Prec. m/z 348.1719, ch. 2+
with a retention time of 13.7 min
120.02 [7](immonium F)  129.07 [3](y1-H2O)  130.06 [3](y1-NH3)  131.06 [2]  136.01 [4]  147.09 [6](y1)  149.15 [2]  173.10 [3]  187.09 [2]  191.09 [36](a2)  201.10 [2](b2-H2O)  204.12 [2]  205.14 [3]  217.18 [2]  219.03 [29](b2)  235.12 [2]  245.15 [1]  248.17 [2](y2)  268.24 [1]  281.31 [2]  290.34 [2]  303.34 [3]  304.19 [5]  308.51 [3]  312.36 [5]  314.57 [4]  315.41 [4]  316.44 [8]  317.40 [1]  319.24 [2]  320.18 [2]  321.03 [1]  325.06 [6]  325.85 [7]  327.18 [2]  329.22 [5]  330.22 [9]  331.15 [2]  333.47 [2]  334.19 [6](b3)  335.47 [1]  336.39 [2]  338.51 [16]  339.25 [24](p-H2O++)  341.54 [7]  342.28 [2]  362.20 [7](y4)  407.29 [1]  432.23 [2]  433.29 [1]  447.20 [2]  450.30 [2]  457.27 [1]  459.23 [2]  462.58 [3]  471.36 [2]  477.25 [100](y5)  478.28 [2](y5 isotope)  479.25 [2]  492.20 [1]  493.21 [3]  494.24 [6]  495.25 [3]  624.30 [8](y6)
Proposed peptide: AFDGGTK
Match probability: 98%
Theoretical neutral mass: 694.3286 Da
Cleavages seen: 5 of 6
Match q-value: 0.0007
Species: Clostridioides difficile
Observed mass: 694.329 Da
Order not fixed by the main ion series: none

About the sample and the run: The sample was sourced from Clostridioides difficile 630. Cytosolic protein from sonicated cells, 14N sample mixed 1:1 with 15N heavy standard, SDS-PAGE with 10 gel slices, in-gel trypsin digestion, iRT peptides; nanoLC C18 80 min gradient, LTQ Orbitrap Velos Pro, top-20 DDA. Experimental condition: strain: 630Δerm; material: cells; extract: cytosolic protein fraction; medium: brain heart infusion (BHI) complex medium; time: late exponential phase; internal standard: 15N-labelled cells grown on 15N-CDCM. The proteins were cleaved with trypsin. The fragmentation method was CID, and the measurements were made on LTQ Orbitrap Velos. MS2 resolution: low (0.5 m/z tolerance).